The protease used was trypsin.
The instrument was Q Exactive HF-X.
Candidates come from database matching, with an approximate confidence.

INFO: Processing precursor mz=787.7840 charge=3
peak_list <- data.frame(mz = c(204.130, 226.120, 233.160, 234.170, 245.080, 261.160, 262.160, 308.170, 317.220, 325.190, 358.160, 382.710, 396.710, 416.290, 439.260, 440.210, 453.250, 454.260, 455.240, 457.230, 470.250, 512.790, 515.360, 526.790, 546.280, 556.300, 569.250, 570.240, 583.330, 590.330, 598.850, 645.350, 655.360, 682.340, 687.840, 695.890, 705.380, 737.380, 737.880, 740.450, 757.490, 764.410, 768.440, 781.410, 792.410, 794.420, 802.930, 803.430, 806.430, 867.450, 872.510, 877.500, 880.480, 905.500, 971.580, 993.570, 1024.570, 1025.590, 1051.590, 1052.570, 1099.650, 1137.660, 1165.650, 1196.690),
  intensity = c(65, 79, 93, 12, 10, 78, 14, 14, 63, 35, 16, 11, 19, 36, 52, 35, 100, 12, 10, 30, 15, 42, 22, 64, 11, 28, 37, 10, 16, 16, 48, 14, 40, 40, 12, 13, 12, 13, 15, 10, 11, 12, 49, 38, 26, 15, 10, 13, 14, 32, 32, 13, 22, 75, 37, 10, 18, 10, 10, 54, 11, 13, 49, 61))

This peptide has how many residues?
The peptide is 21 residues long.

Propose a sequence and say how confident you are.
IFVTHGIHFLPQVDEIVVLGK
Posterior probability: 0.99
Lower-ranked matches: nothing close

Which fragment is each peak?
226.120: internal PQ; 261.160: b(2); 308.170: internal HGI; 317.220: y(3); 325.190: internal PQV; 358.160: internal DEI; 416.290: y(4); 453.250: b(8)²⁺; 455.240: internal GIHF; 457.230: internal VDEI; 515.360: y(5); 526.790: b(9)²⁺; 583.330: b(10)²⁺; 590.330: y(11)-NH3²⁺; 598.850: y(11)²⁺; 655.360: b(6); 682.340: internal PQVDEI; 695.890: b(12)²⁺; 740.450: y(7)-NH3; 757.490: y(7); 768.440: b(7); 794.420: b(14)-NH3²⁺; 802.930: b(14)²⁺; 803.430: b(14)²⁺ 13C; 867.450: b(15)²⁺; 872.510: y(8); 877.500: a(8); 905.500: b(8); 971.580: y(9); 1024.570: a(9); 1052.570: b(9); 1099.650: y(10); 1137.660: a(10); 1165.650: b(10); 1196.690: y(11)